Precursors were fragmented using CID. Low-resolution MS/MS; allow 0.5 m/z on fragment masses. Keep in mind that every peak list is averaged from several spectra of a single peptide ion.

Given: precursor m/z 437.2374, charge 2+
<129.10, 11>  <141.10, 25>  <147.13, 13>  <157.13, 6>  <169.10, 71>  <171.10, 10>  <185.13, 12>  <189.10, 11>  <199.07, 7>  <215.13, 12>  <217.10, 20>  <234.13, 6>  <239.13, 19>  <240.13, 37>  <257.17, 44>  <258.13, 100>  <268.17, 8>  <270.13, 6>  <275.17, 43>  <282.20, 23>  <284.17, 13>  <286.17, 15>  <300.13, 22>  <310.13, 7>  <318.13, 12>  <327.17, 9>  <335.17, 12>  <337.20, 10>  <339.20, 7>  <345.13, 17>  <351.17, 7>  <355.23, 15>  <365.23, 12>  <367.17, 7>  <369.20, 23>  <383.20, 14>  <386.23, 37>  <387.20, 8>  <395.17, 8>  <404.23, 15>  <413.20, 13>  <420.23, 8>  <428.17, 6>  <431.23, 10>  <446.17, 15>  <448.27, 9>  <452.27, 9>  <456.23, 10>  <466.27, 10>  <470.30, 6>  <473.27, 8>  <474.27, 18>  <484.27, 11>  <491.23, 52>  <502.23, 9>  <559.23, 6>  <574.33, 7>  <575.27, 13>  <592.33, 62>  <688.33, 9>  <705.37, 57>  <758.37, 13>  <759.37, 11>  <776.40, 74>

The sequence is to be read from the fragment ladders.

Precursor at m/z 437.2374 and 2+, hence neutral mass 872.460 Da.

y ladder, starting at 19.018 for water plus a proton, read from the C-terminus:
y1 147.13: +128.11 = K/Q
y2 275.17: +128.04 = K/Q
y3 404.23: +129.06 = E
y4 491.23: +87.00 = S
y5 592.33: +101.10 = T
y6 705.37: +113.04 = L/I
y7 776.40: +71.03 = A
End of the y ladder to MH+: 97.07 = P

b series, N-terminal residue first, counted from a proton (1.007):
b2 169.10: +168.09 = maybe A + P; order not shown
b3 282.20: +113.10 = L/I
b4 383.20: +101.00 = T
b5 470.30: +87.10 = S
Mass difference, last b ion to MH+ minus H2O: 385.16 = residues not identified by this step

The peptide comes out as PALTSEQK, calculated mass 872.460 Da. Caveat: nothing in these steps tells L from I or K from Q.

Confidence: 0.99
Peak identities:
147.13	y1
275.17	y2
404.23	y3
491.23	y4
592.33	y5
705.37	y6
776.40	y7
169.10	b2
282.20	b3
383.20	b4
470.30	b5
129.10	y1-H2O
257.17	y2-H2O
258.13	y2-NH3
386.23	y3-H2O
473.27	y4-H2O
574.33	y5-H2O
575.27	y5-NH3
688.33	y6-NH3
758.37	y7-H2O
365.23	b4-H2O
452.27	b5-H2O
141.10	a2
355.23	a4
428.17	parent-H2O 2+